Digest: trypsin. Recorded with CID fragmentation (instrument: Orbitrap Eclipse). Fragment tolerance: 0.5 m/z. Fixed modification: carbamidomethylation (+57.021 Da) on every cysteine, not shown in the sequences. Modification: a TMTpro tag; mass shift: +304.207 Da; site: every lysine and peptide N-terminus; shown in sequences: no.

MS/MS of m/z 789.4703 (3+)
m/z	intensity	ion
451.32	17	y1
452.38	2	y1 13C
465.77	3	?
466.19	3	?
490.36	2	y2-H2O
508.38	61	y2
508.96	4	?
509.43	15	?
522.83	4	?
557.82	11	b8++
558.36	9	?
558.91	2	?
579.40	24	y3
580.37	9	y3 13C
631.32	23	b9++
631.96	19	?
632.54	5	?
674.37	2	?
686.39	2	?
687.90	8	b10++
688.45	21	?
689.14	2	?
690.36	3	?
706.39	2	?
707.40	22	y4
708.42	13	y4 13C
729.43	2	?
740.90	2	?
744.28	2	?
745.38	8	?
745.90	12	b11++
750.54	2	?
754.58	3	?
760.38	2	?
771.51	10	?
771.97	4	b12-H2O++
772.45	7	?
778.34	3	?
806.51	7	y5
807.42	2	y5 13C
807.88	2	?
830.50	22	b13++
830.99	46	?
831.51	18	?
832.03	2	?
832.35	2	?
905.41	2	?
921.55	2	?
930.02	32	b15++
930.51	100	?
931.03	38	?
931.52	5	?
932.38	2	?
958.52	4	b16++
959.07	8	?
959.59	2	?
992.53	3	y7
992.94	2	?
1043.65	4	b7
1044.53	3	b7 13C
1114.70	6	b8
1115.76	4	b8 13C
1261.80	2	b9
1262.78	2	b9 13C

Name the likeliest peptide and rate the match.
GIEQVVLAFLDAVQAGK
Posterior probability: 99%

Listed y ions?
y1, y2, y3, y4, y5 and y7.

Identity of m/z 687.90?
Ion b10++ is the peak at m/z 687.90: the first 10 residues (GIEQVVLAFL), charge 2+.